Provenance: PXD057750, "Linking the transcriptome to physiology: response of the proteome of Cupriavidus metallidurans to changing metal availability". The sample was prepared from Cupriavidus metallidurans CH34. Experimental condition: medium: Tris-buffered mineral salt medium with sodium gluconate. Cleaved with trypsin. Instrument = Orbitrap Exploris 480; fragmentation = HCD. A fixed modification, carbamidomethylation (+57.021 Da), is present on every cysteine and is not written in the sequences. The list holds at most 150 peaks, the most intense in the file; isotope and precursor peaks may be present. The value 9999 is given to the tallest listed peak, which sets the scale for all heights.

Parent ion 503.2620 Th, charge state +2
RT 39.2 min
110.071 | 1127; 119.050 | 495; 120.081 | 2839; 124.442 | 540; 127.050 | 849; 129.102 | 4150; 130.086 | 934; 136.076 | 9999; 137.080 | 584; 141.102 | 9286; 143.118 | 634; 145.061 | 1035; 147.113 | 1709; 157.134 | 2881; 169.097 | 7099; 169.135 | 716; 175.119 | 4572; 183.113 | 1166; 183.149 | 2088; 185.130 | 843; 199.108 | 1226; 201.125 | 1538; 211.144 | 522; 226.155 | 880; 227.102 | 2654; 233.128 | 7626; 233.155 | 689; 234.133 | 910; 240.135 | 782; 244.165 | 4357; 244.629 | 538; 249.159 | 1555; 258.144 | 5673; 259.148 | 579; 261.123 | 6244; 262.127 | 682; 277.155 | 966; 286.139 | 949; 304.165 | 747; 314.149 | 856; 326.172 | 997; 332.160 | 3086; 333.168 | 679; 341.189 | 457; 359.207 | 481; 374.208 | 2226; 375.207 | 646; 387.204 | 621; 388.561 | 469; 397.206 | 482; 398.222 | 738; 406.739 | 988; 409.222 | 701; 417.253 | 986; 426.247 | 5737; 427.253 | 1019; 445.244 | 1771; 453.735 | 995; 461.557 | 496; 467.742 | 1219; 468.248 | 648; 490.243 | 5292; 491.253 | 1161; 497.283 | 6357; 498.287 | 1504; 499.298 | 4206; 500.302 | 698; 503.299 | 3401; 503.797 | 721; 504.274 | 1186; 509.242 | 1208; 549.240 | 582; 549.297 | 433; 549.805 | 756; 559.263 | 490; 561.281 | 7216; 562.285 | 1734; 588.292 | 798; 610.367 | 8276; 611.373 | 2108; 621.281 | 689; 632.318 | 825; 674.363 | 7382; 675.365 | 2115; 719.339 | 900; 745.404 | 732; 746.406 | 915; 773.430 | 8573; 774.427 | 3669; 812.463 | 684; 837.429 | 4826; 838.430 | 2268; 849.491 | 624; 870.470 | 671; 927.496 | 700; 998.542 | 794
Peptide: APYLAPM(+15.99)AR, secure
Bond coverage: 6 of 8
Measured neutral mass: 1004.509 Da
Peak labels:
- y(1), 175.119
- y(4), 490.243
- y(5), 561.281
- y(6), 674.363
- y(7), 837.429
- y(8)^2, 467.742
- b(2), 169.097
- b(3), 332.160
- b(4), 445.244
- y(4)-CH4SO, 426.247
- y(5)-CH4SO, 497.283
- y(6)-CH4SO, 610.367
- y(7)-CH4SO, 773.430
- b(3)-H2O, 314.149
- a(2), 141.102
- a(3), 304.165
- a(4), 417.253
- internal PYL, 374.208
- immonium Y, 136.076
- immonium Y isotope, 137.080
- y(4)-CH4SO isotope, 427.253
- y(8)^2 isotope, 468.248
- y(5)-CH4SO isotope, 498.287
- y(5) isotope, 562.285
- y(6)-CH4SO isotope, 611.373
- y(6) isotope, 675.365
- y(7)-CH4SO isotope, 774.427
- y(7) isotope, 838.430